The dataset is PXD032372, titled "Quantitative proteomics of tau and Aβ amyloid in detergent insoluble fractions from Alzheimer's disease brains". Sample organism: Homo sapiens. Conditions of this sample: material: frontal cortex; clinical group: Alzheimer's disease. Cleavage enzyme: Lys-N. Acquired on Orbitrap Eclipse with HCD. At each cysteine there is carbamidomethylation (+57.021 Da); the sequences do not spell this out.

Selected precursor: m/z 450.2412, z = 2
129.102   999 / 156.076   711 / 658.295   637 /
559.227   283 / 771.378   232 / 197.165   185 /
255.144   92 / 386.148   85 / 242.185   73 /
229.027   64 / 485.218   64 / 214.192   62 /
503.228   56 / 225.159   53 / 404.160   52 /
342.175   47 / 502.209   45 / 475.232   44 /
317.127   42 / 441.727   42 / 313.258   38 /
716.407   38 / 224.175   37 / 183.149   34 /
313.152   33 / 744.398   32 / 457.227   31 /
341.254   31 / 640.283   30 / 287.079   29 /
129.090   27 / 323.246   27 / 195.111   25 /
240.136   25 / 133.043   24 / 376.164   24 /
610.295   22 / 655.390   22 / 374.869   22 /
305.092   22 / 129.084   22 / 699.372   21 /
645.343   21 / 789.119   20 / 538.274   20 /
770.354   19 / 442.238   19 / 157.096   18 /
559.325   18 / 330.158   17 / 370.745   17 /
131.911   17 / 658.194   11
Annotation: 156.076 -> y1 +H, 255.144 -> y2 +V, 342.175 -> y3 +S, 502.209 -> y4 +C, 559.227 -> y5 +G, 658.295 -> y6 +V, 771.378 -> y7 +I, 242.185 -> b2 +KI, 341.254 -> b3 +V, 645.343 -> b6 +GCS, 744.398 -> b7 +V, 640.283 -> y6-H2O, 224.175 -> b2-H2O, 225.159 -> b2-NH3, 323.246 -> b3-H2O, 214.192 -> a2, 313.258 -> a3, 716.407 -> a7, 441.727 -> precursor-NH3^2+, 129.102 -> int VG-CO, 157.096 -> int VG, 287.079 -> int GCS-H2O, 305.092 -> int GCS, 317.127 -> int VGC, 404.160 -> int VGCS, 133.043 -> Imm-C(cam)
Candidates:
1. KIVGCSVH (prob. 0.99)
Modifications: only the fixed ones
Formula: C38H66N12O11S
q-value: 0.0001